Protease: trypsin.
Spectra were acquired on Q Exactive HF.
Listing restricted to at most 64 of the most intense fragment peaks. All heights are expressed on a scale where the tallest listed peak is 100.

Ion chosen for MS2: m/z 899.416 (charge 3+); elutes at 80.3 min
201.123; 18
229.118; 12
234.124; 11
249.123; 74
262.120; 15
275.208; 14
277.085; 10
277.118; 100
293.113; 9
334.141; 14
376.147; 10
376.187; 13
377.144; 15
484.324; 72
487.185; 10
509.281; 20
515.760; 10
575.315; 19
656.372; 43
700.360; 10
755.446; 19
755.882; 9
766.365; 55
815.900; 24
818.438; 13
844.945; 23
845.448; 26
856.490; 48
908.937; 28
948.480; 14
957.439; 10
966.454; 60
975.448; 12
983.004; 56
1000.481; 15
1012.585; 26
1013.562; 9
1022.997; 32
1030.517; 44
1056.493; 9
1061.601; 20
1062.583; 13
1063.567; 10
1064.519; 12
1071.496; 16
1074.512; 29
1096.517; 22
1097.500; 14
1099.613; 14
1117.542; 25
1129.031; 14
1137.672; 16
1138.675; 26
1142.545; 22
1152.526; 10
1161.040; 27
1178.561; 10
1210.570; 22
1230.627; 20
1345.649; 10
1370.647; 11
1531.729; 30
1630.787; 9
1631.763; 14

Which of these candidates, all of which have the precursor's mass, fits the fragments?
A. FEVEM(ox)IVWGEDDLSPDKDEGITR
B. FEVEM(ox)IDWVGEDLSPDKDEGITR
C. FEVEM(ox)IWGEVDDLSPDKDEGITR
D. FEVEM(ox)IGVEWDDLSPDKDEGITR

The answer is FEVEM(ox)IDWVGEDLSPDKDEGITR, option B.

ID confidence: 0.99
Peak assignments: 201.123 -> LS internal | 229.118 -> EV internal | 249.123 -> a_2 | 277.085 -> EM(ox) internal | 277.118 -> b_2 | 376.187 -> b_3 | 515.760 -> y_9++ | 575.315 -> y_5 | 766.365 -> y_14++ | 815.900 -> y_15++ | 818.438 -> y_7 | 908.937 -> y_16++ | 957.439 -> y_17-H2O++ | 966.454 -> y_17++ | 1022.997 -> y_18++ | 1030.517 -> y_9 | 1064.519 -> y_19-CH4SO++ | 1096.517 -> y_19++ | 1117.542 -> y_10 | 1129.031 -> y_20-CH4SO++ | 1152.526 -> y_20-NH3++ | 1161.040 -> y_20++ | 1178.561 -> y_21-CH4SO++ | 1210.570 -> y_21++ | 1230.627 -> y_11 | 1345.649 -> y_12 | 1531.729 -> y_14 | 1630.787 -> y_15